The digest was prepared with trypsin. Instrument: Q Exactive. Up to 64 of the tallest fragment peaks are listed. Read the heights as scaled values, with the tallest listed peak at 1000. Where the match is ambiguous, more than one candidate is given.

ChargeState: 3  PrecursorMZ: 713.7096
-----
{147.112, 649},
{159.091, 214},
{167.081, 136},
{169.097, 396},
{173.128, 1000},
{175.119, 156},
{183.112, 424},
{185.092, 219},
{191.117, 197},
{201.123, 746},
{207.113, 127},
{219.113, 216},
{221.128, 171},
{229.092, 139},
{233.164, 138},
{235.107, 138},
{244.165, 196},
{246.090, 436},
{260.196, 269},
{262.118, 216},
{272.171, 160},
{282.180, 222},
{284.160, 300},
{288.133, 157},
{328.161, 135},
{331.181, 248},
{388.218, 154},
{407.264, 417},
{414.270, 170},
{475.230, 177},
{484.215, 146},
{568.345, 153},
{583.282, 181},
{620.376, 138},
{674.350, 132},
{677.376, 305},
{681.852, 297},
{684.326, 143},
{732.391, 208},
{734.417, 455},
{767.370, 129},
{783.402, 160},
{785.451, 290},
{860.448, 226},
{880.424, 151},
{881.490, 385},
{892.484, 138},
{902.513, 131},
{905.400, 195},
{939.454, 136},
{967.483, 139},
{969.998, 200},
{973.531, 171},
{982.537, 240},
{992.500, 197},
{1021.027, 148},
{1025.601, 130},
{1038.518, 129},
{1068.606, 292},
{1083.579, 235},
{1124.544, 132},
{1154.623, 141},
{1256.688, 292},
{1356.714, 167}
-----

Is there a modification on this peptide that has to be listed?
The answer is no.

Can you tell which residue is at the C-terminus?
Lysine, i.e. K.

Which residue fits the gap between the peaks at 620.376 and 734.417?
The observed gap, 114.041, agrees with the residue mass of asparagine (N), 114.043.

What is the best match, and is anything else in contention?
#1 VTVSTSHATTATTFNNVFIK (confident)

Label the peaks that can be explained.
147.112: y1 | 260.196: y2 | 407.264: y3 | 620.376: y5 | 734.417: y6 | 881.490: y7 | 982.537: y8 | 1083.579: y9 | 1154.623: y10 | 1356.714: y12 | 969.998: y18++ | 201.123: b2 | 783.402: b8 | 183.112: b2-H2O | 282.180: b3-H2O | 967.483: b10-H2O | 1038.518: b11-H2O | 173.128: a2 | 229.092: int. NN | 262.118: int. FN | 328.161: int. NNV | 475.230: int. FNNV

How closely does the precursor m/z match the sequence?
The theoretical m/z is 713.7075, which gives an error of +2.9 ppm.

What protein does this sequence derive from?
Arachidonate 12-lipoxygenase, 12R-type-like (LOC115592157, A0A671WZH0), residues 6 to 25.